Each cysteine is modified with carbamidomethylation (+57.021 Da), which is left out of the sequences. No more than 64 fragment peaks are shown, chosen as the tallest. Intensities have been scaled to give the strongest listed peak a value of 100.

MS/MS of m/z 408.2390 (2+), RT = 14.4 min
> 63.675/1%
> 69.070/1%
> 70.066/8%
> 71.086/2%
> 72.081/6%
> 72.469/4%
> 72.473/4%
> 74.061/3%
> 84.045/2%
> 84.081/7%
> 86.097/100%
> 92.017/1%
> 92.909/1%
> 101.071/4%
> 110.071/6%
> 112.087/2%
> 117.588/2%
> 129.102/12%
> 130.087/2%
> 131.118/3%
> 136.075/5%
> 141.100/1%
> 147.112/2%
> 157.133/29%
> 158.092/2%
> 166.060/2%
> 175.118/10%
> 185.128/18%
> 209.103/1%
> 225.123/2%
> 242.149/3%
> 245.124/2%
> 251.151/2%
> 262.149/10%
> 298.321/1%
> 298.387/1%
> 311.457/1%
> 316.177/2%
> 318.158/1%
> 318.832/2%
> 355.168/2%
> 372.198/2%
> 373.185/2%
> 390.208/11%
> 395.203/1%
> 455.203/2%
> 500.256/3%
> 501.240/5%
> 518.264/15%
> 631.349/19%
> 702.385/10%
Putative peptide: LALQQSR (99%)
Elemental formula: C34H62N12O11
Calculated mass: 814.4661 Da
Mass error: -3.3 ppm
Backbone bonds with an ion: 6 of 6
Protein match: Porphobilinogen deaminase (hemC, A0A0K2GB73)
Residues: 20-26
Order not fixed by the main ion series: none
Peak assignments: 86.097 [immonium L/I] | 157.133 [a2] | 631.349 [y5] | 185.128 [b2] | 518.264 [y4] | 390.208 [y3] | 175.118 [y1] | 702.385 [y6] | 262.149 [y2] | 501.240 [y4-NH3] | 101.071 [immonium Q] | 242.149 [int(LQ)] | 500.256 [y4-H2O] | 158.092 [y1-NH3] | 316.177 [y5^2] | 112.087 [immonium R-NH3] | 373.185 [y3-NH3] | 372.198 [y3-H2O] | 245.124 [y2-NH3] | 84.045 [immonium Q-NH3]

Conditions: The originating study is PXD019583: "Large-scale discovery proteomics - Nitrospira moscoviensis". Source species: Nitrospira moscoviensis. Recorded for this sample: run type: fraction series; strain: M-1; genome: NZ_CP011801.1; material: cells; medium: NOB mineral salts medium with nitrite; setting: membrane bioreactor, steady state; extract: soluble protein fraction, high pH reversed-phase fractionated; fraction: high pH fraction 3. The digestion used trypsin. Spectra were acquired on Q Exactive.